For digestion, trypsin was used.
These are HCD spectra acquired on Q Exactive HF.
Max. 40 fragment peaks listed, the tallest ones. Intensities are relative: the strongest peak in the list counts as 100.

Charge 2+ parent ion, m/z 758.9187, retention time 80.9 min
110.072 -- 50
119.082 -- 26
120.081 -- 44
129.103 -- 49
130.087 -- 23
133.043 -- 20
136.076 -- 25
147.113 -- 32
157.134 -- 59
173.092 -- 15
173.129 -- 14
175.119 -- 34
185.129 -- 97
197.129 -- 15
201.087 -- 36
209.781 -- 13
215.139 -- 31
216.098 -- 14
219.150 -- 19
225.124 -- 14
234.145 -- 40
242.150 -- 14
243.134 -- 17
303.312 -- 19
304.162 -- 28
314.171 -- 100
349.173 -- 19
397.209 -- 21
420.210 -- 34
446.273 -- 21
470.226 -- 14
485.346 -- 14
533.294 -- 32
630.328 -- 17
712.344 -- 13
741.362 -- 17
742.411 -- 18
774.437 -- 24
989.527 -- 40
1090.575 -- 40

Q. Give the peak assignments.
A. {"147.113": "y1", "234.145": "y2", "349.173": "y3", "420.210": "y4", "533.294": "y5", "774.437": "y7", "989.527": "y9", "1090.575": "y10", "185.129": "b2", "314.171": "b3", "129.103": "y1-H2O", "130.087": "y1-NH3", "157.134": "a2", "173.092": "internal-AE-CO", "197.129": "internal-LT-H2O", "201.087": "internal-AE", "215.139": "internal-LT", "216.098": "internal-SQ", "225.124": "internal-EL-H2O", "242.150": "internal-QL", "243.134": "internal-EL"}

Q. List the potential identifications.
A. IAELTSQLQLADSK, 0.99

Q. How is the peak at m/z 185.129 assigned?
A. The ion b2 accounts for m/z 185.129: the first 2 residues (IA), charge 1+.

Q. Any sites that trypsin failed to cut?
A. Missed cleavages: none.

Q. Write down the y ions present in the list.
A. y1, y2, y3, y4, y5, y7, y9 and y10.